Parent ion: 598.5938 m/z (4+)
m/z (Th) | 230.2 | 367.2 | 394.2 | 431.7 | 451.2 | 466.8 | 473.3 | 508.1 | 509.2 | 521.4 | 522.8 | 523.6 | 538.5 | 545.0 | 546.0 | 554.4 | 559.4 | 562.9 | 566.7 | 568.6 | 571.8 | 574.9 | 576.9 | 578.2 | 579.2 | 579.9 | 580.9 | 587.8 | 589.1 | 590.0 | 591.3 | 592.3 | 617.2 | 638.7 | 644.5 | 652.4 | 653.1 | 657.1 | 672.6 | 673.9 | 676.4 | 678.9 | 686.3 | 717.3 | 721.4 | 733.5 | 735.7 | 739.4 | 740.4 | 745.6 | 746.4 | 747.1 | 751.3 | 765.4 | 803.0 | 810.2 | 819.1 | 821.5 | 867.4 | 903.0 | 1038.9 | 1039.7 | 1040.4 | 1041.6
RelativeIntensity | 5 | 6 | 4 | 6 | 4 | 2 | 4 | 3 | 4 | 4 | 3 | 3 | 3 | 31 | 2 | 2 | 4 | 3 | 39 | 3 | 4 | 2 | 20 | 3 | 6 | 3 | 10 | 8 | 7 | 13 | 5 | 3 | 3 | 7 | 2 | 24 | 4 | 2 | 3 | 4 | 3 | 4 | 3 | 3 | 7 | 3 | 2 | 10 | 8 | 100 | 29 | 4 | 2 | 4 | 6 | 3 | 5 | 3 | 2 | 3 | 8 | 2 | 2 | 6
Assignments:
ion	m/z
y2 +K[TMT6plex]K[TMT6plex]	733.5
y5 2+ +PEE	545.0
y7 2+ +EE	673.9
y9 2+ +GS	745.6
y10 2+ +N	803.0
y12 2+ +AE	903.0
b7 2+	587.8
b8 2+ +E	652.4
Rank 1: [TMT6plex]-K[TMT6plex]AENGSEEPEEK[TMT6plex]K[TMT6plex], probability 99%
Mods: a TMT 6/10/11-plex tag on the N-terminus, a TMT 6/10/11-plex tag on K1, a TMT 6/10/11-plex tag on K12 and a TMT 6/10/11-plex tag on K13; Chemical formula: C92[13C]16H179N21[15N]4O34; Precursor mass error: -0.1 ppm; Intensity explained: 37%; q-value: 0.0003

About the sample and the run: The origin of the sample is Homo sapiens. Sample conditions: fraction: 17. Digest: trypsin. Fragmentation by CID; spectra measured on Orbitrap Fusion Lumos. Low-resolution MS/MS; allow 0.5 m/z on fragment masses.